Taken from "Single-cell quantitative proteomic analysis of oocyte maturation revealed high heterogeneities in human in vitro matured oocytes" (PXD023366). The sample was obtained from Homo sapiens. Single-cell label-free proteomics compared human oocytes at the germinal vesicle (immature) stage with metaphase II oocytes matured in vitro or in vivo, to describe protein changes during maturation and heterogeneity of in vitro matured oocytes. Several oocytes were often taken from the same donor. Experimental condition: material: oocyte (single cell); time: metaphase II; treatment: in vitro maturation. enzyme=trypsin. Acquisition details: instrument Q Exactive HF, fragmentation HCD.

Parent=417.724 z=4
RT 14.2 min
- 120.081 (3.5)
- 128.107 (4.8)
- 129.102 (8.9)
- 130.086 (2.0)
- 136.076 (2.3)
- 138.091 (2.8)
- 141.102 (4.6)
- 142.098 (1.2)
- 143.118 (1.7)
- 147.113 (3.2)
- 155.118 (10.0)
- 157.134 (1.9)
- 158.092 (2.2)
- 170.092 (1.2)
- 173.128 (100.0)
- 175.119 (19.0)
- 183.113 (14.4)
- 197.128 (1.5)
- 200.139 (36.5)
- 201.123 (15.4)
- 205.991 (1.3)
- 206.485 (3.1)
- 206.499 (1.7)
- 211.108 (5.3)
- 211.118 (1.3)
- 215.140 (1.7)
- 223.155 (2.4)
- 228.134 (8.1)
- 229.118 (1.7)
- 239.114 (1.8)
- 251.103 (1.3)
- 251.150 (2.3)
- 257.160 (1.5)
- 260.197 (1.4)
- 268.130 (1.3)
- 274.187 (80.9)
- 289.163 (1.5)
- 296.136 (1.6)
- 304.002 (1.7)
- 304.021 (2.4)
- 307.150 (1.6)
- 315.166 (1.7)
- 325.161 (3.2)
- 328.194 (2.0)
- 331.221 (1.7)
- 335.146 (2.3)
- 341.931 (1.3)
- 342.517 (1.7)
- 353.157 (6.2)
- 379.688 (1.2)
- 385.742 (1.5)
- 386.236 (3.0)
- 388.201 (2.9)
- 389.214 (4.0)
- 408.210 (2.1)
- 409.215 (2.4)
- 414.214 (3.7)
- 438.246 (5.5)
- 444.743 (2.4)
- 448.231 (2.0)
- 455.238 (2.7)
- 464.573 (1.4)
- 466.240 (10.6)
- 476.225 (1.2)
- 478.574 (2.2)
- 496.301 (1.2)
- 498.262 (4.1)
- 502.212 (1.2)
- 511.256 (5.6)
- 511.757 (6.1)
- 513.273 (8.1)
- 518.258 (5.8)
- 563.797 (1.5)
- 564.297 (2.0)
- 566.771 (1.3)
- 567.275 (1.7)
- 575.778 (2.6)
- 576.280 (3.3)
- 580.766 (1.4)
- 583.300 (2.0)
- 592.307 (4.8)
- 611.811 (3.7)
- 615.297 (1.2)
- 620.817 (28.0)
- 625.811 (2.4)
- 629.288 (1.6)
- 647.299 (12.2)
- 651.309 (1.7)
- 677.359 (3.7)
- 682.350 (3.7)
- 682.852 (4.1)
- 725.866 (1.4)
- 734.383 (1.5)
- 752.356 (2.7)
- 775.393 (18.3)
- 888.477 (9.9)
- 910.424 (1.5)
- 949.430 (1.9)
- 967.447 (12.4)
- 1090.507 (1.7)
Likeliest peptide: SLNLGGTHLKEEDVR 99%
Modifications: none | Elemental formula: C70H118N22O25 | Calculated mass: 1666.8638 Da | Share of listed intensity explained: 70% | Bonds covered: 13 of 14 | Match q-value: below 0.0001 | From protein: NACHT, LRR and PYD domains-containing protein 5 (NLRP5, P59047) | Location: 841-855 | Species: Homo sapiens
Peak assignments:
- 175.119: y1 +R
- 274.187: y2 +V
- 389.214: y3 +D
- 518.258: y4 +E
- 647.299: y5 +E
- 775.393: y6 +K
- 388.201: y6++
- 888.477: y7 +L
- 444.743: y7++
- 513.273: y8++ +H
- 342.517: y8+++
- 563.797: y9++ +T
- 592.307: y10++ +G
- 620.817: y11++ +G
- 414.214: y11+++
- 677.359: y12++ +L
- 734.383: y13++ +N
- 201.123: b2 +SL
- 315.166: b3 +N
- 158.092: y1-NH3
- 257.160: y2-NH3
- 629.288: y5-H2O
- 379.688: y6-NH3++
- 583.300: y10-H2O++
- 611.811: y11-H2O++
- 725.866: y13-NH3++
- 183.113: b2-H2O
- 173.128: a2
- 200.139: LN-CO internal
- 211.118: TH-CO internal
- 223.155: HL-CO internal
- 228.134: LN internal
- 239.114: TH internal
- 251.150: HL internal
- 296.136: GTH internal
- 353.157: GGTH internal
- 502.212: KEED internal
- 564.297: y9++ isotope